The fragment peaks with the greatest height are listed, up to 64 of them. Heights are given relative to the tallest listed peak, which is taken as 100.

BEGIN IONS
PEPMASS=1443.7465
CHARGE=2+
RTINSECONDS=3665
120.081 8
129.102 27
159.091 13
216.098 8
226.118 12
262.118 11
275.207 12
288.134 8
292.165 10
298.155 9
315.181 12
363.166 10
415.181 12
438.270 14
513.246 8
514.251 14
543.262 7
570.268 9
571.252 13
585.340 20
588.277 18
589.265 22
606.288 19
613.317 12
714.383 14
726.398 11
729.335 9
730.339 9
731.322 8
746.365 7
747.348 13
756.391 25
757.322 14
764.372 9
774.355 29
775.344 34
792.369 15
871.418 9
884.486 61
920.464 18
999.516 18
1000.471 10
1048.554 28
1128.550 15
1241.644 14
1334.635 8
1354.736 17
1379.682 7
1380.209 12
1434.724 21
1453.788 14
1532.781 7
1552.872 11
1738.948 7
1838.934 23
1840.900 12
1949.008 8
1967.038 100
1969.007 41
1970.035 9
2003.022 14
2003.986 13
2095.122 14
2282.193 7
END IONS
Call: GSVFNTWKPMWVVLLEDGIEFYKK
ID confidence: near certain
PTMs: none
Elemental formula: C139H204N30O35S
Theoretical neutral mass: 2885.4826 Da
Mass error: -1.4 ppm
Intensity explained: 70%
Organism: Homo sapiens
Measured neutral mass: 2885.478 Da
Fragment matches: 120.081 [imm F]; 129.102 [y1-H2O]; 159.091 [imm W]; 216.098 [int NT]; 226.118 [b3-H2O]; 262.118 [int FN]; 275.207 [y2]; 288.134 [int TW]; 292.165 [int YK]; 315.181 [int WK]; 363.166 [int FNT]; 415.181 [int PMW]; 438.270 [y3]; 514.251 [int PMWV]; 585.340 [y4]; 588.277 [b6-H2O]; 589.265 [b6-NH3]; 606.288 [b6]; 613.317 [int PMWVV]; 714.383 [y5]; 726.398 [int PMWVVL]; 764.372 [a7]; 774.355 [b7-H2O]; 775.344 [b7-NH3]; 792.369 [b7]; 884.486 [y7]; 920.464 [b8]; 999.516 [y8]; 1128.550 [y9]; 1241.644 [y10]; 1334.635 [b11]; 1354.736 [y11]; 1434.724 [precursor-H2O++]; 1453.788 [y12]; 1532.781 [b13]; 1552.872 [y13]; 1738.948 [y14]; 1949.008 [y16-H2O]; 1967.038 [y16]; 2003.022 [b17]; 2095.122 [y17]

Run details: Derived from Homo sapiens. Protein digestion was performed with trypsin. Which fragmentation method? HCD.